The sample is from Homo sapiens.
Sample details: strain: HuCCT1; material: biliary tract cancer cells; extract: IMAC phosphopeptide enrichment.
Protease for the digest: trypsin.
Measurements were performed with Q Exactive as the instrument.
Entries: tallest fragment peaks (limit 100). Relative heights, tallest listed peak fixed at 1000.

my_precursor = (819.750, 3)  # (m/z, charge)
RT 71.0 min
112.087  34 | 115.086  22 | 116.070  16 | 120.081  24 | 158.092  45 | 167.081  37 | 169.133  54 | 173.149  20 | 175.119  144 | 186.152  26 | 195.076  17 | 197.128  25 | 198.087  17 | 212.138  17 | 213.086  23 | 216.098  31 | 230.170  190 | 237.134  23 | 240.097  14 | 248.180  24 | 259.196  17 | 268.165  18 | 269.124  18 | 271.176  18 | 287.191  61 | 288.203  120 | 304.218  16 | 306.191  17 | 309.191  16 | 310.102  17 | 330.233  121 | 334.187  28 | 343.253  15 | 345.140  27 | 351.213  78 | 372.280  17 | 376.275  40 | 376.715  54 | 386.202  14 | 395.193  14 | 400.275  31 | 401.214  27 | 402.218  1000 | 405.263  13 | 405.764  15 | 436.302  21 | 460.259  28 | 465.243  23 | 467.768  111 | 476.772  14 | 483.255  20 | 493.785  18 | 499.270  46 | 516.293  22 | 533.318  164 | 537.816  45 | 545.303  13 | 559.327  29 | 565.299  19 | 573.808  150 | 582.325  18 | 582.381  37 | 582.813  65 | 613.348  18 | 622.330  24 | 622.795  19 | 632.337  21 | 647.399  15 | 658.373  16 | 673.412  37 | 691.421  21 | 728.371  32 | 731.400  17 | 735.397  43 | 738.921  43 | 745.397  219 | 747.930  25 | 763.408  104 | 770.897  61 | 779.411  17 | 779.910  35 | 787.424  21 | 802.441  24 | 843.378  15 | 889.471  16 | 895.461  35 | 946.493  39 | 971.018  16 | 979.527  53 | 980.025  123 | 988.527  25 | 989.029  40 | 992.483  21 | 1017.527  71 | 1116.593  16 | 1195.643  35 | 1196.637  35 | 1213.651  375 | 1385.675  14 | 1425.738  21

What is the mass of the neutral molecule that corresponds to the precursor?
Neutral mass = 3 × (m/z − 1.00728) = 2456.228 Da.

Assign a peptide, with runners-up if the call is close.
[TMT6plex]-GDPPRLS[Phospho]PDPVAGSAVSQELR (99%)

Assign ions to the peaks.
175.119 (y1 +R), 288.203 (y2 +L), 545.303 (y4 +QE), 632.337 (y5 +S), 731.400 (y6 +V), 802.441 (y7 +A), 889.471 (y8 +S), 946.493 (y9 +G), 1017.527 (y10 +A), 1116.593 (y11 +V), 1213.651 (y12 +P), 1425.738 (y14 +PD), 287.191 (b1 +[TMT6plex]-G), 402.218 (b2 +D), 499.270 (b3 +P), 376.715 (b5++ +PR), 622.795 (b9++), 158.092 (y1-NH3), 271.176 (y2-NH3), 1195.643 (y12-H2O), 979.527 (y19-H3PO4++), 735.397 (b5-NH3), 467.768 (b7-H3PO4++), 516.293 (b8-H3PO4++), 573.808 (b9-H3PO4++), 622.330 (b10-H3PO4++), 779.411 (b14-H3PO4++), 259.196 (a1), 169.133 (internal PV-CO), 197.128 (internal PV), 198.087 (internal SQ-H2O), 213.086 (internal DP), 216.098 (internal SQ), 268.165 (internal PVA), 345.140 (internal SQE), 351.213 (internal PPR), 386.202 (internal AVSQ), 483.255 (internal PVAGSA), 112.087 (Imm-R-NH3), 230.170 (tag ion), 1196.637 (y12-H2O iso1)

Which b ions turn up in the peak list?
b1, b2, b3, b5 and b9.

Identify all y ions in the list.
y1, y2, y4, y5, y6, y7, y8, y9, y10, y11, y12 and y14.